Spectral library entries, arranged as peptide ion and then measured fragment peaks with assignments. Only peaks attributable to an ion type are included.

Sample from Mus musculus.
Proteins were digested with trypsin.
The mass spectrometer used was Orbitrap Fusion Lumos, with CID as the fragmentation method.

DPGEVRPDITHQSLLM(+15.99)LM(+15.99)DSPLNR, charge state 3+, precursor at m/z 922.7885
884.446 = 100 = y23+++
901.455 = 18 = parent-CH4SO+++
586.330 = 16 = y5
1033.504 = 11 = b18++
1091.018 = 11 = b19++
499.298 = 9 = y4
1108.511 = 9 = y9
1221.596 = 9 = y10
829.927 = 8 = b15++
961.476 = 8 = y8
848.391 = 8 = y7
1134.534 = 7 = b20++
903.448 = 6 = b16++
701.357 = 5 = y6
959.987 = 5 = b17++
950.983 = 5 = y16++
764.380 = 5 = b14-H2O++
1421.713 = 5 = y12
773.386 = 4 = b14++
1044.512 = 4 = y9-CH4SO
716.844 = 4 = b13++
673.327 = 4 = b12++
866.399 = 4 = b8
1217.590 = 4 = b11
1239.606 = 3 = b22++
1157.595 = 3 = y10-CH4SO
1334.681 = 3 = y11
751.372 = 3 = b7
1125.529 = 3 = b20-H2O++
1296.625 = 2 = b23++
843.917 = 2 = y14++
659.329 = 2 = y11-NH3++
852.094 = 2 = y22+++
1080.531 = 2 = b10
1057.021 = 2 = y18++
784.396 = 2 = y7-CH4SO
707.840 = 2 = b13-H2O++
979.482 = 2 = b9
1357.714 = 1 = y12-CH4SO
1024.497 = 1 = b18-H2O++
775.387 = 1 = y13++
897.478 = 1 = y8-CH4SO
894.442 = 1 = y15++
1082.511 = 1 = b19-NH3++
1549.767 = 1 = y13
Confidence: 0.99